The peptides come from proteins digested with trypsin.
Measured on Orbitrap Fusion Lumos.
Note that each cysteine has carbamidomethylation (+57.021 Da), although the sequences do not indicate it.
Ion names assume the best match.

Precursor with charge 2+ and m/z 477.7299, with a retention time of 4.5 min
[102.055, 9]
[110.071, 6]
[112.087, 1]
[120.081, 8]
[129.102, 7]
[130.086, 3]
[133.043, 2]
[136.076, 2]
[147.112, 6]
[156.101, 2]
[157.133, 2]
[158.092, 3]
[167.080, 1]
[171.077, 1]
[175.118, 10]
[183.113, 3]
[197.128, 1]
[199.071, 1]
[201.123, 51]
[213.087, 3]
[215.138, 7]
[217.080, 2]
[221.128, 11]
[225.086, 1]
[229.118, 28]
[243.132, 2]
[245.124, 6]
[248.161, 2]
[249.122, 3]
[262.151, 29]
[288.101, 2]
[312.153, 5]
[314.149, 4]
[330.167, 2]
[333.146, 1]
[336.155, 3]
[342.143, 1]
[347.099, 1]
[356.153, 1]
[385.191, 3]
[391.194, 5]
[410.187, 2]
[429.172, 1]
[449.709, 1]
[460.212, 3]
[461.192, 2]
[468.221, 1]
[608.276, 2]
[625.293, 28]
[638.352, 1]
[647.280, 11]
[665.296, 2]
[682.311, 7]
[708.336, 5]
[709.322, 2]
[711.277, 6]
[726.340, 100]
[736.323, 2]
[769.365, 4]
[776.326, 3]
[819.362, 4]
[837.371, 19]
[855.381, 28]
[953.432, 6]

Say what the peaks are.
726.340 y6+, 201.123 a2+, 262.151 y2+, 229.118 b2+, 625.293 y5+, 855.381 y7+, 837.371 y7-H2O+, 221.128 internal TF-CO, 175.118 y1+, 102.055 imm E, 120.081 imm F, 245.124 y2-NH3+, 391.194 y3+, 312.153 b3-H2O+, 708.336 y6-H2O+, 249.122 internal TF, 460.212 y4-H2O+, 158.092 y1-NH3+, 336.155 internal TFS, 330.167 b3+, 217.080 internal SE, 112.087 imm R-NH3, 199.071 internal SE-H2O

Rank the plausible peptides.
VETFSESR
Reliability: 99%
Close rivals: -

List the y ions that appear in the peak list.
y1, y2, y3, y5, y6 and y7.

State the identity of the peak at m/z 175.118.
What appears at m/z 175.118 is y1+, namely the last residue (R), charge 1+.